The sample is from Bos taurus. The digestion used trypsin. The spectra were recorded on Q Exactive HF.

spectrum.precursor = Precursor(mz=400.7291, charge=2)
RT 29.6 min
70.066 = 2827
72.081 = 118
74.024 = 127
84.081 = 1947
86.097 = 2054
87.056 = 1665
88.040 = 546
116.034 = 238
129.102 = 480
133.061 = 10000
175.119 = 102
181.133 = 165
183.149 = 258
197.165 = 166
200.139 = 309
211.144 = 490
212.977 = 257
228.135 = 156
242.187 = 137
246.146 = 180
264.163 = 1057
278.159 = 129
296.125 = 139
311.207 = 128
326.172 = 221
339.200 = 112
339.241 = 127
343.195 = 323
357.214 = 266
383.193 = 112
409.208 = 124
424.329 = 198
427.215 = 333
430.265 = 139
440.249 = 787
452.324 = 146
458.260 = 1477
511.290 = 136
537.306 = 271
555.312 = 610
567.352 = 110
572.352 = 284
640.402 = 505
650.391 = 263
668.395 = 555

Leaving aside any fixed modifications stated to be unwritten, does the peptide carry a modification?
The answer is no.

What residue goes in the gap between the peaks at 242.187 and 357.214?
The interval measures 115.027 and matches aspartate (D), residue mass 115.027.

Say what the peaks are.
  133.06 y1 +N
  246.15 y2 +L
  343.20 y3 +P
  242.19 b2 +KL
  357.21 b3 +D
  458.26 b4 +T
  555.31 b5 +P
  278.16 b5 2+
  668.40 b6 +L
  116.03 y1-NH3
  228.14 y2-H2O
  326.17 y3-NH3
  427.22 y4-NH3
  339.20 b3-H2O
  440.25 b4-H2O
  537.31 b5-H2O
  650.39 b6-H2O
  430.27 a4
  640.40 a6
  183.15 internal PL-CO
  211.14 internal PL
  70.07 imm P
  84.08 imm K-NH3
  86.10 imm L/I
  87.06 imm N
  88.04 imm D

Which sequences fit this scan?
KLDTPLN (0.99)